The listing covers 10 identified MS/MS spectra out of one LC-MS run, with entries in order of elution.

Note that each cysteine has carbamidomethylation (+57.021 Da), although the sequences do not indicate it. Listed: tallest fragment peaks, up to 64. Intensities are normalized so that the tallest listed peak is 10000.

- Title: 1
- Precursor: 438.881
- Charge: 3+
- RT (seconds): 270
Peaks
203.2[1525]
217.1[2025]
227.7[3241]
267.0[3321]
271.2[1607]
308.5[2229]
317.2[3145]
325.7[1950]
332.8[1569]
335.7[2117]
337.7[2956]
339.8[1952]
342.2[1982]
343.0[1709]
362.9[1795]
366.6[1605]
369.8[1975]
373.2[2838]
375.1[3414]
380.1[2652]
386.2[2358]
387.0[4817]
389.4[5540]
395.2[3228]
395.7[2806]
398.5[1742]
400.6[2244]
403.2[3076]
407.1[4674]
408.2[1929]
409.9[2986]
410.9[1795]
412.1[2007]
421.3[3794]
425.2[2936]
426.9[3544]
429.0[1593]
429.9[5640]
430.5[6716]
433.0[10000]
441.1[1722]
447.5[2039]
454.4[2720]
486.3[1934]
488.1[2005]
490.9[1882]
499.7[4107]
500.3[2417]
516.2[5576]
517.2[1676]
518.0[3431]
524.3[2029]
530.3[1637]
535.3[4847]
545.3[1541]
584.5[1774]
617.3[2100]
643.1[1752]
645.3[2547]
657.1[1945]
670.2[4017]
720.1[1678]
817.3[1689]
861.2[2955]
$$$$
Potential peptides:
#1 RTEEESEHAVK	very high, 99%
Calculated mass: 1313.6212 Da
Intensity explained: 30%
Ions assigned: 227.7 = y4++, 267.0 = y7+++, 317.2 = y3, 335.7 = y6++, 366.6 = b6++, 387.0 = b3 or y10+++, 433.0 = precursor-H2O+++, 499.7 = b8++, 516.2 = b4, 517.2 = b4 isotope, 535.3 = b9++, 645.3 = b5, 670.2 = y6, 861.2 = b7

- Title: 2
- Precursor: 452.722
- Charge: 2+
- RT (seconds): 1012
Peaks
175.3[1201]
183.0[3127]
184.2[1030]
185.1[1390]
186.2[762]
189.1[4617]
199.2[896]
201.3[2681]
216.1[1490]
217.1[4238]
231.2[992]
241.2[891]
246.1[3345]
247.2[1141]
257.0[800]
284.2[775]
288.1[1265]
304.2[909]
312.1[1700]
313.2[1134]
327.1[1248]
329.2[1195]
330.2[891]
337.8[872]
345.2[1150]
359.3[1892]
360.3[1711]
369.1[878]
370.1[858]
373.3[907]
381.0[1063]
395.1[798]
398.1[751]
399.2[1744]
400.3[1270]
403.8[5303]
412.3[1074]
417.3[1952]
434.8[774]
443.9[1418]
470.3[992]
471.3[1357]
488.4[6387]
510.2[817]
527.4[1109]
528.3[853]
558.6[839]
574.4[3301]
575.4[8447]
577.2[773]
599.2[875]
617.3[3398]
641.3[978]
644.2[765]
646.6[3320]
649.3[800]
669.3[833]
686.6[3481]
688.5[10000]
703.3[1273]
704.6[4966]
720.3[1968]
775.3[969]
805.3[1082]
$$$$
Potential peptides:
#1 SEAEALER	very high, 99%
Calculated mass: 903.4298 Da
Intensity explained: 32%
Ions assigned: 175.3 = y1, 189.1 = a2, 199.2 = b2-H2O, 217.1 = b2, 288.1 = b3, 304.2 = y2, 399.2 = b4-H2O, 417.3 = y3 or b4, 443.9 = precursor-H2O++, 470.3 = b5-H2O or y4-H2O, 488.4 = y4, 617.3 = y5, 688.5 = y6

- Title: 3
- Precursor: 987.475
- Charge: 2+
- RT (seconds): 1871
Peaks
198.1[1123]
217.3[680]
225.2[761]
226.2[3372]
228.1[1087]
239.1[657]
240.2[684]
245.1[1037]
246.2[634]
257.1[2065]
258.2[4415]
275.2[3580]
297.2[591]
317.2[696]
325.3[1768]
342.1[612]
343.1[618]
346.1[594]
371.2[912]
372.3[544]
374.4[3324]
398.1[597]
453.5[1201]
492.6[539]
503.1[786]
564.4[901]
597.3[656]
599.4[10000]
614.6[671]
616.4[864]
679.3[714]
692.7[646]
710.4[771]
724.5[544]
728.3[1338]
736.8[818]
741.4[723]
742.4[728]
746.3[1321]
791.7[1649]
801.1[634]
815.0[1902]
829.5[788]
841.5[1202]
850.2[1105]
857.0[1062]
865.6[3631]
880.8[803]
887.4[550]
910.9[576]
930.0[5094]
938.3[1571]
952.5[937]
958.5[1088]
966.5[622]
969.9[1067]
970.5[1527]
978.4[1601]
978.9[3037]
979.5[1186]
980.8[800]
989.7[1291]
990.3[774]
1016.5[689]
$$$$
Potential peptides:
#1 DETGQSLREETEPQVQK	very high, 99%
Calculated mass: 1972.9338 Da
Intensity explained: 44%
Ions assigned: 245.1 = b2, 257.1 = y2-H2O, 275.2 = y2, 346.1 = b3, 374.4 = y3, 599.4 = y5, 710.4 = y6-H2O, 728.3 = y6, 815.0 = y14++, 829.5 = y7, 865.6 = y15++, 887.4 = b8, 930.0 = y16++, 958.5 = y8, 978.9 = precursor-H2O++, 1016.5 = b9

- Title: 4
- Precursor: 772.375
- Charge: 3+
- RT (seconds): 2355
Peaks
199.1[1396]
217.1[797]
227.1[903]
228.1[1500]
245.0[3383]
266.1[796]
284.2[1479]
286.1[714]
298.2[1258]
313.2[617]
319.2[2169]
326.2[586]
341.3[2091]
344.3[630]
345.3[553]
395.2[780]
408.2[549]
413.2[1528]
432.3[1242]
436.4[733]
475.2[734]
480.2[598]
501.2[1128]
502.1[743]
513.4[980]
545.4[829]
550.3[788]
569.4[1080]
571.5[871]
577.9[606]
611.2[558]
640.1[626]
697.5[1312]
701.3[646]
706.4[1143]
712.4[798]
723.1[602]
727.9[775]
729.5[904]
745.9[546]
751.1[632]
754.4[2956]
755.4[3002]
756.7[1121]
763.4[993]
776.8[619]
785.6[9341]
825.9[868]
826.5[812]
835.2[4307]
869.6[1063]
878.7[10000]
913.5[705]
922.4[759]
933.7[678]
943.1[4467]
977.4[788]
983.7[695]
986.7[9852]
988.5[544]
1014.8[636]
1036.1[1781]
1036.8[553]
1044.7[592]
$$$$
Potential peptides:
#1 EDVSESVGTSGQRPVFCPVHK	very high, 99%
Calculated mass: 2314.1012 Da
Intensity explained: 57%
Ions assigned: 217.1 = a2, 227.1 = b2-H2O, 245.0 = b2, 266.1 = y2-H2O, 284.2 = y2, 344.3 = b3, 413.2 = b4-H2O, 480.2 = y4, 697.5 = y12-H2O++, 706.4 = y12++ or b14-H2O++, 729.5 = y20+++, 756.7 = y13++ or b15-NH3++, 785.6 = y14++, 835.2 = y15++, 869.6 = y16-H2O++ or y7-NH3, 878.7 = y16++, 943.1 = y17++, 983.7 = y8, 986.7 = y18++, 1036.1 = y19++

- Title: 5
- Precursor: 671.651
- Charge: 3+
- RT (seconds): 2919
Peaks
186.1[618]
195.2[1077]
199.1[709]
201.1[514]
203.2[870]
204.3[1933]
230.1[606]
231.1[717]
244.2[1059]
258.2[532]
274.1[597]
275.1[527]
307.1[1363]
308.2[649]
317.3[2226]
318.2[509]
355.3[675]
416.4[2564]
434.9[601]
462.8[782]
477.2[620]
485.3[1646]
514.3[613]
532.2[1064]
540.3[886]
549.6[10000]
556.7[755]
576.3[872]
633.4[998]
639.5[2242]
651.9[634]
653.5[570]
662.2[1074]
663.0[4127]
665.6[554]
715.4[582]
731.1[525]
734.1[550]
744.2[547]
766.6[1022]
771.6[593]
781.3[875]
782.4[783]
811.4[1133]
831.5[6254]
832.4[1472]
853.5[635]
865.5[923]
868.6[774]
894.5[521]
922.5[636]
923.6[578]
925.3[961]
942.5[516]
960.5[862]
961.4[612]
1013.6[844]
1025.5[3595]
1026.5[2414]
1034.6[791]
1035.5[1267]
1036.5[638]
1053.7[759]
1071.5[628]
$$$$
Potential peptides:
#1 VPSAGGGIGDGGQEPTTGNWR	very high, 99%
Calculated mass: 2011.9348 Da
Intensity explained: 35%
Ions assigned: 317.3 = y5++, 355.3 = b4, 416.4 = y7++, 434.9 = b11++, 514.3 = y4-H2O, 532.2 = y4, 633.4 = y5, 639.5 = b8, 811.4 = b10, 831.5 = y7, 832.4 = y7 isotope, 865.5 = y18++, 868.6 = b11, 925.3 = b12, 942.5 = y8-H2O, 960.5 = y8, 961.4 = y8 isotope, 1035.5 = b13-H2O, 1053.7 = b13, 1071.5 = y9-NH3

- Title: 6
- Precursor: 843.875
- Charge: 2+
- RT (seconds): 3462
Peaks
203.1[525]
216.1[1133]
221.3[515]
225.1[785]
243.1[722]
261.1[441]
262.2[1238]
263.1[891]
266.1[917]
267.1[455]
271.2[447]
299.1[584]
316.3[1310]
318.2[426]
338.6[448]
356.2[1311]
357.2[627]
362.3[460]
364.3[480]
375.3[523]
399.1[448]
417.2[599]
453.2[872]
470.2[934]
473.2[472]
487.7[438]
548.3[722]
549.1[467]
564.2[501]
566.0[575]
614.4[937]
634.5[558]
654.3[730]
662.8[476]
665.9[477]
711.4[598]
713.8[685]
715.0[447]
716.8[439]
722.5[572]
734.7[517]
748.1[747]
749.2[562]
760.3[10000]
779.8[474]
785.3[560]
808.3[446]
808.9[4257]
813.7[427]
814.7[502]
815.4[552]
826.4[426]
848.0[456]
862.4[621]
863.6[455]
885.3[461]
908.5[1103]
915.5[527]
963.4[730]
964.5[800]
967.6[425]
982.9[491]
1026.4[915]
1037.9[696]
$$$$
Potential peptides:
#1 WETFCTNSLGETNK	high, 90%
Calculated mass: 1685.7355 Da
Intensity explained: 14%
Ions assigned: 243.1 = y2-H2O, 261.1 = y2, 316.3 = b2, 362.3 = y3, 399.1 = b3-H2O, 417.2 = b3, 548.3 = y5, 564.2 = b4, 862.4 = y8, 963.4 = y9, 1026.4 = b8

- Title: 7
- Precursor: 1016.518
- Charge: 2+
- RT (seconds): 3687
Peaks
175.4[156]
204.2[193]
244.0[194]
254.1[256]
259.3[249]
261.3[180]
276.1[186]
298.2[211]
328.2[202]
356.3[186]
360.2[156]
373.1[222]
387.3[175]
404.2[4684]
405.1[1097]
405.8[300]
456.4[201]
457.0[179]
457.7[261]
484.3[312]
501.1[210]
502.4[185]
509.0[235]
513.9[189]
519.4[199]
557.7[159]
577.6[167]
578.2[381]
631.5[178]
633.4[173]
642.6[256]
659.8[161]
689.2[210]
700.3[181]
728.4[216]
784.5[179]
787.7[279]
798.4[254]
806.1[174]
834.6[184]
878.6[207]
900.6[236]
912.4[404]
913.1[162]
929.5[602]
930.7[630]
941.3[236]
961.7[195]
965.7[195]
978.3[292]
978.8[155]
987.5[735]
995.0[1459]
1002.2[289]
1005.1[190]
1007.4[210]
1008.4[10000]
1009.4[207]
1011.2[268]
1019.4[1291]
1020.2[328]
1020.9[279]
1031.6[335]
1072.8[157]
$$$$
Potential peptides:
#1 RPTELMSNPQFIVDGATR	very high, 99%
Calculated mass: 2031.0208 Da
Intensity explained: 24%
Ions assigned: 254.1 = b2, 259.3 = y2-NH3, 404.2 = y4, 405.1 = y4 isotope, 456.4 = a4, 484.3 = b4, 728.4 = b6, 798.4 = b7-NH3, 878.6 = y8, 912.4 = b8-NH3

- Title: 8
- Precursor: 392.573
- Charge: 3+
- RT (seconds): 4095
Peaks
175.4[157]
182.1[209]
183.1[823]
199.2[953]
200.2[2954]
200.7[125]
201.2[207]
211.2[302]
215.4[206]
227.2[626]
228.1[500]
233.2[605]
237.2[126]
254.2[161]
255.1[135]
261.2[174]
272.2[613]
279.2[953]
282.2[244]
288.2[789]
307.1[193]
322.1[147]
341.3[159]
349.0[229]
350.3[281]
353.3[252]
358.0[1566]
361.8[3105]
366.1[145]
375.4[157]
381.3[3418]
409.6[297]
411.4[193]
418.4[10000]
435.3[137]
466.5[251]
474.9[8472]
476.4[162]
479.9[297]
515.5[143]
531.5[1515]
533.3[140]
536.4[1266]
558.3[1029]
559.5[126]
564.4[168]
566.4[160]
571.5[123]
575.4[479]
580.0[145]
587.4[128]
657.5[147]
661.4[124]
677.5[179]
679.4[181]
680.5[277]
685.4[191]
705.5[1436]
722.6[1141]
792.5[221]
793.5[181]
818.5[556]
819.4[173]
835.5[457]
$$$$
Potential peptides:
#1 NLILFFRPR	very high, 99%
Calculated mass: 1174.6975 Da
Intensity explained: 64%
Ions assigned: 200.2 = a2, 211.2 = b2-NH3, 272.2 = y2, 279.2 = y6+++ or y4-H2O++, 288.2 = y4++, 361.8 = y5++, 418.4 = y6++, 474.9 = y7++, 531.5 = y8++, 558.3 = y4-NH3, 559.5 = y4-NH3 isotope, 575.4 = y4, 722.6 = y5, 818.5 = y6-NH3, 819.4 = y6-NH3 isotope, 835.5 = y6

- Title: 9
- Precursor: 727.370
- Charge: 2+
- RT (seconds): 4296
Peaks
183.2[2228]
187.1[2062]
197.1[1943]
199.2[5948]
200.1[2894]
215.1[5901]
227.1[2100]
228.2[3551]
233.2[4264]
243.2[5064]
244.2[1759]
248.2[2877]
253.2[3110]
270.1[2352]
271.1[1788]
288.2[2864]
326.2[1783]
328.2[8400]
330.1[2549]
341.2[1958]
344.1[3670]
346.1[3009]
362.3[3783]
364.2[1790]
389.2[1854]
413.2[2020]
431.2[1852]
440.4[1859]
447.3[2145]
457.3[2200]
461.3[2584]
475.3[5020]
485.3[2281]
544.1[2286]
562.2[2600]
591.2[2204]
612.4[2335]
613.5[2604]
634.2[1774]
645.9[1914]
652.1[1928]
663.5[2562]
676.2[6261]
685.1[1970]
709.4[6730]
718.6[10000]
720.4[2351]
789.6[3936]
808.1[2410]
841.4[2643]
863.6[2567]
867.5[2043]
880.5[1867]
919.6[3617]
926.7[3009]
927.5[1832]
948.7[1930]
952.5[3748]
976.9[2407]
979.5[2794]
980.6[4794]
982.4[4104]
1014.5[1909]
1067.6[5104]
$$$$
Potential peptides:
#1 WTVDYLSQVGGTK	very high, 99%
Calculated mass: 1452.7249 Da
Intensity explained: 22%
Ions assigned: 248.2 = y2, 270.1 = b2-H2O, 288.2 = b2, 362.3 = y4, 461.3 = y5, 676.2 = y7, 718.6 = precursor-H2O++, 789.6 = y8, 952.5 = y9, 1067.6 = y10

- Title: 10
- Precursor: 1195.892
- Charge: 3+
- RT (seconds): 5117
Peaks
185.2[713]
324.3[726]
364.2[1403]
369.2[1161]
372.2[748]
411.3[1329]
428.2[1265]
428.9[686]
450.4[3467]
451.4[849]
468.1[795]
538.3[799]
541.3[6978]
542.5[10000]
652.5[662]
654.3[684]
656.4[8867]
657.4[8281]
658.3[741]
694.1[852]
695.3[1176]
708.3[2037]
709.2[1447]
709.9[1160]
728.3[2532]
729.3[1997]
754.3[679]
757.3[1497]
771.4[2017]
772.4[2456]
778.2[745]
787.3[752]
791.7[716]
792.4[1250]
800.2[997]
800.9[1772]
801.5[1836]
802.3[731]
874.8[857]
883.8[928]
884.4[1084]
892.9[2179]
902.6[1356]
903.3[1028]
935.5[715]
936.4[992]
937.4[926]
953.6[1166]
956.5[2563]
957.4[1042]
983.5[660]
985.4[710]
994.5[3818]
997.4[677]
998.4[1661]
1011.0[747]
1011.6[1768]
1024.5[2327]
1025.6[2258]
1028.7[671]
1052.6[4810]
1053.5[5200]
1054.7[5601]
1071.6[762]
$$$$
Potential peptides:
#1 RSAAEMYGSVPEHPSPSPLLSSSFDLDYDFQR	high, 90%
Calculated mass: 3584.6518 Da
Intensity explained: 31%
Ions assigned: 369.2 = b4-NH3, 450.4 = y3, 451.4 = y3 isotope, 708.3 = b13++, 728.3 = y5, 792.4 = b7-NH3, 892.9 = b17++, 935.5 = b9-H2O, 936.4 = b9-NH3 or y16-H2O++, 953.6 = b9 or b27+++, 956.5 = y7, 957.4 = y7 isotope, 994.5 = y17++, 997.4 = b19++, 1024.5 = a10 or y27+++, 1028.7 = y18-H2O++, 1052.6 = b10, 1053.5 = y8-H2O or b20++, 1071.6 = y8

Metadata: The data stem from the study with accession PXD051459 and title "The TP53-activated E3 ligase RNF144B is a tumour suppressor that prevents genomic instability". This one is from Mus musculus. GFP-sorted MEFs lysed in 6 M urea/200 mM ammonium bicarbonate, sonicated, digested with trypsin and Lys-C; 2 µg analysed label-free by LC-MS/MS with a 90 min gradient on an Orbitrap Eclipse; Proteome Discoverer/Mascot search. Proteolysis: trypsin. Fragment spectra were generated by HCD and measured on Orbitrap Eclipse. Low-resolution MS/MS; allow 0.5 m/z on fragment masses.